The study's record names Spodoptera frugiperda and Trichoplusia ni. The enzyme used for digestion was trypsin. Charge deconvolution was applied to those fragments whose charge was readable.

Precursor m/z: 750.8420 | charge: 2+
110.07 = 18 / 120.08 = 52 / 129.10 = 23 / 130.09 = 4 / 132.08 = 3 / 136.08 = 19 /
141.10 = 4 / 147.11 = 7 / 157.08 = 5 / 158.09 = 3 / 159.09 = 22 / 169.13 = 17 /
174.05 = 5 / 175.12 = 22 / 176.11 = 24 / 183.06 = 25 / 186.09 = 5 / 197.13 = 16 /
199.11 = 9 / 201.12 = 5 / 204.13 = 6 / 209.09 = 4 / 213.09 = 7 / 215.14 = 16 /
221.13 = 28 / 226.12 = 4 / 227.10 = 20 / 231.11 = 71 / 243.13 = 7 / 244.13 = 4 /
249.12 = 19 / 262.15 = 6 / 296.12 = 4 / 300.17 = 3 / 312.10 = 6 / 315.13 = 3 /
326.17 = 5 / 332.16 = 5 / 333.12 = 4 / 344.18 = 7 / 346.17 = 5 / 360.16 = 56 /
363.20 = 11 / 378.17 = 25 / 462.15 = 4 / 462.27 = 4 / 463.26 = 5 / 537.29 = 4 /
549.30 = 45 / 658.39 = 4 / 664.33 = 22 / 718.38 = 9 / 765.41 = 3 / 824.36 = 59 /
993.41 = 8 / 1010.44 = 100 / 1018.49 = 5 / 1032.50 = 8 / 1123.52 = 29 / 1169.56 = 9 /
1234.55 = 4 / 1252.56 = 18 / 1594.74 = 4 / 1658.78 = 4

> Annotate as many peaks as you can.
- y1 +R, 175.12
- y2 +S, 262.15
- y3 +T, 363.20
- y4 +V, 462.27
- y5 +S, 549.30
- y6 +D, 664.33
- y7 +C(cam), 824.36
- y8 +W, 1010.44
- y9 +I, 1123.52
- y10 +E, 1252.56
- b2 +FT, 249.12
- b3 +E, 378.17
- y1-NH3, 158.09
- y3-NH3, 346.17
- y8-NH3, 993.41
- y10-H2O, 1234.55
- b2-H2O, 231.11
- b3-H2O, 360.16
- a2, 221.13
- VT internal, 201.12
- EI-CO internal, 215.14
- EI internal, 243.13
- IW internal, 300.17
- TEI-H2O internal, 326.17
- TEI internal, 344.18
- Imm-F, 120.08
- Imm-W, 159.09

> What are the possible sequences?
FTEIWC(cam)DSVTSR
How sure: 0.99

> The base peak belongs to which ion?
m/z 1010.44 is y8: the last 8 residues (WCDSVTSR), charge 1+.

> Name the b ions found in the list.
b2 and b3.

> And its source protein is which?
Midasin (LOC118265815, A0A9R0DP61, Spodoptera frugiperda), residues 1507 to 1518; it is shared, with other genes numbering 2.